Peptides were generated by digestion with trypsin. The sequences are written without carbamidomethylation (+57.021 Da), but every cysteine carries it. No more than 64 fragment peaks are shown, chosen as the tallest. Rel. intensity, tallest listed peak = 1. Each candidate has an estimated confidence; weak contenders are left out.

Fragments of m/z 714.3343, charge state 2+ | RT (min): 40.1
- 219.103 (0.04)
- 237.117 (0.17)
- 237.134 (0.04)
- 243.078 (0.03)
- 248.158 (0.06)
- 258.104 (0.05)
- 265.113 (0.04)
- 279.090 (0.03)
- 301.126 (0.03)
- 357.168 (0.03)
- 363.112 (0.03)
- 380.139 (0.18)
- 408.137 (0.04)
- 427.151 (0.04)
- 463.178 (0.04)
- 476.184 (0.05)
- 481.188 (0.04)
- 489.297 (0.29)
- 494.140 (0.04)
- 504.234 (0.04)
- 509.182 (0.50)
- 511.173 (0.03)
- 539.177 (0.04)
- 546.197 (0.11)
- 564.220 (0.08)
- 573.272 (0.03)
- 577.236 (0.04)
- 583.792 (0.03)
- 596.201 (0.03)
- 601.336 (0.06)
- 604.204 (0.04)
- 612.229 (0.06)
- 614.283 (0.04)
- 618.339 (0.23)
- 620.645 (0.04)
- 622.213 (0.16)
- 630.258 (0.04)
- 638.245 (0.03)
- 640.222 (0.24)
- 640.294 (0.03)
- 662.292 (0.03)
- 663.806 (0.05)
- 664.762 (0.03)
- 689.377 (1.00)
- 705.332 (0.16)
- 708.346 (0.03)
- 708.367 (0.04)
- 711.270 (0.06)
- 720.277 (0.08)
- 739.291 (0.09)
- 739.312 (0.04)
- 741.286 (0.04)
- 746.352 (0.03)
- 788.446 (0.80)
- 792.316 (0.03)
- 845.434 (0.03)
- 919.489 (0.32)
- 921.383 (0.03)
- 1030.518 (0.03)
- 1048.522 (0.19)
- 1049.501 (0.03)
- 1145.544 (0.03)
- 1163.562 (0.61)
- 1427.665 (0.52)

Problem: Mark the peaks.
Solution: a(2) = 237.117, y(2) = 248.158, AEG internal = 258.104, b(2) = 265.113, b(3) = 380.139, YDE internal = 408.137, a(4) = 481.188, y(5) = 489.297, b(4) = 509.182, YDEM internal = 539.177, y(11)-H2O(2+) = 573.272, a(5) = 612.229, y(6) = 618.339, b(5)-H2O = 622.213, b(5) = 640.222, y(12)(2+) = 663.806, y(7) = 689.377, parent-H2O(2+) = 705.332, b(6) = 739.291, y(8) = 788.446, b(7)-H2O = 792.316, y(9) = 919.489, y(10)-H2O = 1030.518, y(10) = 1048.522, y(11)-H2O = 1145.544, y(11) = 1163.562, parent = 1427.665

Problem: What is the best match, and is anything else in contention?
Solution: TYDEMVAEGLATK
Chance of being right: 99%
Next best: -

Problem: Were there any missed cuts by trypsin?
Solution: Missed cleavages: none.